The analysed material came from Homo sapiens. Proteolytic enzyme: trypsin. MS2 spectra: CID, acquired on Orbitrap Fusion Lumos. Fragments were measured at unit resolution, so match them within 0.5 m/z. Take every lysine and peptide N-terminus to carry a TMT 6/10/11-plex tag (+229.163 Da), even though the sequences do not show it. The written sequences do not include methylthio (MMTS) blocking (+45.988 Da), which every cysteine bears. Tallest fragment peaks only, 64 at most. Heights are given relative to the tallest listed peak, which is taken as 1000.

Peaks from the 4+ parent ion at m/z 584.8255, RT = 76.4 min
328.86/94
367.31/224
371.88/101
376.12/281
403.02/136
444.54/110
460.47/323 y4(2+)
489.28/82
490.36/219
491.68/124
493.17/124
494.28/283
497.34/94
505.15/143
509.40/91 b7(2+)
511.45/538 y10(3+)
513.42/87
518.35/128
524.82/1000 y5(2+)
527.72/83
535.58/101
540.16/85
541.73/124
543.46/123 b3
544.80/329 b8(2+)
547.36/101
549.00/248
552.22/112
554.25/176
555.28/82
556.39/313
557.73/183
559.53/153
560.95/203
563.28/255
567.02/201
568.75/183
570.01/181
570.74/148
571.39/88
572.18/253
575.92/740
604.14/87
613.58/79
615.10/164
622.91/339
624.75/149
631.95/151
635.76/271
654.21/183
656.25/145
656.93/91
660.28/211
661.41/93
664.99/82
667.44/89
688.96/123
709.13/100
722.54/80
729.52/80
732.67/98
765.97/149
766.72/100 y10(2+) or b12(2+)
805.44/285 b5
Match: DVVICPDASLEDAKK [99%]
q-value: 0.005
Protein: Parkinson disease protein 7 (PARK7, Q99497)
Observed mass: 2335.273 Da
Stretches of unproven order: D1-V3, I4-C5, P6-D7, S9-L10, D12-K15